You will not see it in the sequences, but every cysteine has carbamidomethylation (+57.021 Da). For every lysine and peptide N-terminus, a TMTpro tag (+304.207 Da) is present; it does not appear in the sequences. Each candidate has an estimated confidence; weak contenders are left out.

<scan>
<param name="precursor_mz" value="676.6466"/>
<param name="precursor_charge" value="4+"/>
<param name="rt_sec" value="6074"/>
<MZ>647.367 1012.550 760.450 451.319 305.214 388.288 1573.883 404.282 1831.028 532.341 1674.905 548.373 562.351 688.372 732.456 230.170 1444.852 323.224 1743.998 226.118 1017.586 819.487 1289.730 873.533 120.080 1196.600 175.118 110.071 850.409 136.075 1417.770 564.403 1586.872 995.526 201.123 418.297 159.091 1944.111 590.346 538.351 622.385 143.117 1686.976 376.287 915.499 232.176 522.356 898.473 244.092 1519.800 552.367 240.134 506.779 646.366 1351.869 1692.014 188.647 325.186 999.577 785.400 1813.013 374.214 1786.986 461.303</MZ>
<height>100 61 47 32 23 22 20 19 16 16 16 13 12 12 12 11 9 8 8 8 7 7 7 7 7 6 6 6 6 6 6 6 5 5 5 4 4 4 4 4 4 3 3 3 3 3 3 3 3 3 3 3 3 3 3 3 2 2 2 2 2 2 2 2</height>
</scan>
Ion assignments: 175.118 -> y1 +R, 374.214 -> y3 +QA, 688.372 -> y6 +SNI, 915.499 -> y8 +QV, 1012.550 -> y9 +P, 506.779 -> y9(2+), 1444.852 -> y10 +K, 1573.883 -> y11 +E, 1686.976 -> y12 +I, 1743.998 -> y13 +G, 1831.028 -> y14 +S, 1944.111 -> y15 +L, 404.282 -> b1 +V, 532.341 -> b2 +Q, 647.367 -> b3 +D, 760.450 -> b4 +I, 873.533 -> b5 +L, 1017.586 -> b7 +SG, 1692.014 -> b10 +IEK, 898.473 -> y8-17, 995.526 -> y9-17, 1813.013 -> y14-18, 999.577 -> b7-18, 376.287 -> a1, 732.456 -> a4, 201.123 -> internal LS, 226.118 -> internal PQ, 244.092 -> internal QD, 325.186 -> internal PQV, 562.351 -> internal EK, 305.214 -> intact tag
Best hit: VQDILSGIEKPQVSNIQAR
Match probability: 99%
Modified residues: only the fixed ones
Elemental formula: C106[13C]14H205N29[15N]4O36
Precursor mass error: -0.1 ppm
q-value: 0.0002
Source protein: Fibronectin type III domain-containing protein 3B (Fndc3b, Q6NWW9)
Position in protein: 275-293
Species: Mus musculus
Stretches of unproven order: Q12-V13, S14-I16, Q17-A18

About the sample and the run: Material from Mus musculus was analysed. Experimental condition: material: chondrocytes; extract: total protein (unenriched); fraction: 02. The protein sample was treated with trypsin for digestion. Instrument = Orbitrap Fusion Lumos.